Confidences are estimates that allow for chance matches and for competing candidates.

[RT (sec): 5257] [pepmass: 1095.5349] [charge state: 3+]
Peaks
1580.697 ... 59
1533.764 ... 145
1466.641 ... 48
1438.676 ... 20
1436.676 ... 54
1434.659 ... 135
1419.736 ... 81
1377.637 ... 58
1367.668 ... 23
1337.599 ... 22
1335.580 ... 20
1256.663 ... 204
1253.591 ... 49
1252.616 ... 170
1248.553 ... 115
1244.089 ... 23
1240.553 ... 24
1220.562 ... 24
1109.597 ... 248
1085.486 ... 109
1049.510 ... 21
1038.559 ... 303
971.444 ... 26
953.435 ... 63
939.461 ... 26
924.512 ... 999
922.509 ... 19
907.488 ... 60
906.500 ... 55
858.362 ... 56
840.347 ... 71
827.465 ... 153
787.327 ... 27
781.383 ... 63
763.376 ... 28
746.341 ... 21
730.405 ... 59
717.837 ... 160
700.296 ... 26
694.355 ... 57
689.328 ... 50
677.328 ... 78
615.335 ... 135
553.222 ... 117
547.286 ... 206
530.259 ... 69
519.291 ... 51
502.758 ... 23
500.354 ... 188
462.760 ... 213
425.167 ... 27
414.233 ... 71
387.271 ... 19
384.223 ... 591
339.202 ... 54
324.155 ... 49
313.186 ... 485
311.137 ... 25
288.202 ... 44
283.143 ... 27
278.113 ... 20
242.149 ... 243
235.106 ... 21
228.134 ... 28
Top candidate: [Carbamidomethyl]-ALAAYFSPPEGGDFGTLNYFANPPDDLVLR
Conf.: 0.75
Observed mass: 3283.583 Da
Marked peaks: 228.13 is int. LN; 235.11 is int. AY; 242.15 is b2; 278.11 is int. NY; 283.14 is int. YF-CO; 288.20 is y2; 311.14 is int. YF; 313.19 is b3; 324.16 is int. PPE; 384.22 is b4; 387.27 is y3; 414.23 is y7²⁺; 425.17 is int. PPDD; 462.76 is y8²⁺; 500.35 is y4; 519.29 is a5; 547.29 is b5; 553.22 is int. PPEGGD; 694.36 is b6; 730.41 is y6; 763.38 is b7-H2O; 781.38 is b7; 827.47 is y7; 906.50 is y8-H2O; 907.49 is y8-NH3; 924.51 is y8; 1038.56 is y9; 1109.60 is y10; 1244.09 is y23-NH3²⁺; 1252.62 is y23²⁺; 1256.66 is y11; 1419.74 is y12; 1533.76 is y13

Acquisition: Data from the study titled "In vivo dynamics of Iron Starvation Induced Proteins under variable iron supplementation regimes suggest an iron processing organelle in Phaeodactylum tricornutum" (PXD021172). This one is from Phaeodactylum tricornutum. Conditions of this sample: material: cells. Enzyme used for proteolysis: trypsin. Data acquired on Q Exactive Plus.